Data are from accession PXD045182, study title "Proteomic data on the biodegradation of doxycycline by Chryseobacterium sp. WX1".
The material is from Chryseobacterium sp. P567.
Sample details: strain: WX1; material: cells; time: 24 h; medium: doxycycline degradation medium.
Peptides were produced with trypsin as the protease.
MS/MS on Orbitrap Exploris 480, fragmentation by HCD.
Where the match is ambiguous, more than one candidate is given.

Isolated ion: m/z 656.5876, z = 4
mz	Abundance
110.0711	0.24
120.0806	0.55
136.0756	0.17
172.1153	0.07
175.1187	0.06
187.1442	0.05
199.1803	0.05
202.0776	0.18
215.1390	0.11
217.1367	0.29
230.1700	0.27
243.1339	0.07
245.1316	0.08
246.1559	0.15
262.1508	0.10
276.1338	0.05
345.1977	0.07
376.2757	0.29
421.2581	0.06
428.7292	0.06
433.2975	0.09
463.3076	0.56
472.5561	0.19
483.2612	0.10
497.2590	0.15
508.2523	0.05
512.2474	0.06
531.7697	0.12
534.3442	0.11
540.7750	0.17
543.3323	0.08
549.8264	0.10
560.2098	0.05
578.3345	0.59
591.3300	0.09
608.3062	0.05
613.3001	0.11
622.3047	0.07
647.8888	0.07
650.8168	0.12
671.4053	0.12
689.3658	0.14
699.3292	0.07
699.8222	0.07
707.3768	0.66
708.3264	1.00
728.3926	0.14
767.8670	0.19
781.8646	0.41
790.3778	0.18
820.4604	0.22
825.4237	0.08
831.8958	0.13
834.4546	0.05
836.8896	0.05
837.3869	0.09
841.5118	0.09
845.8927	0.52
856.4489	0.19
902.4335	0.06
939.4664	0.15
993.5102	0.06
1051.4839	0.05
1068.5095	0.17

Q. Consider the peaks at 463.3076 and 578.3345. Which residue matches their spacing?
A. Here the gap is 115.0269, a match for aspartate (D) with its residue mass of 115.0269.

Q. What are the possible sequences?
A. [TMT6plex]-DVFHQHSYGDFQLLEDSK[TMT6plex] (prob. 99%)

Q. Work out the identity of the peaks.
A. imm H (110.0711) | imm F (120.0806) | imm Y (136.0756) | int LE-CO (215.1390) | whole tag (230.1700) | int LE (243.1339) | int FQ (276.1338) | b1 (345.1977) | y1 (376.2757) | b5++ (428.7292) | y2 (463.3076) | b10+++ (472.5561) | b6++ (497.2590) | b7-H2O++ (531.7697) | b7++ (540.7750) | y3 (578.3345) | b3 (591.3300) | b8-H2O++ (613.3001) | b8++ (622.3047) | b9++ (650.8168) | y4-H2O (689.3658) | b10-H2O++ (699.3292) | b10-NH3++ (699.8222) | y4 (707.3768) | b10++ (708.3264) | b4 (728.3926) | b11++ (781.8646) | y5 (820.4604) | b12-H2O++ (836.8896) | b12-NH3++ (837.3869) | b12++ (845.8927) | b5 (856.4489) | b13++ (902.4335) | y14-H2O++ (939.4664) | b6 (993.5102)

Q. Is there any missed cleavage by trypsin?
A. Zero missed sites.

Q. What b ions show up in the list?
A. b1, b3, b4, b5, b6, b7, b8, b9, b10, b11, b12 and b13.

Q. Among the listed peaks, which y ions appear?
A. y1, y2, y3, y4 and y5.

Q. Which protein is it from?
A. 2-succinyl-5-enolpyruvyl-6-hydroxy-3-cyclohexene-1-carboxylate synthase (menD, A0A411DP98, Chryseobacterium indologenes), residues 123 to 140.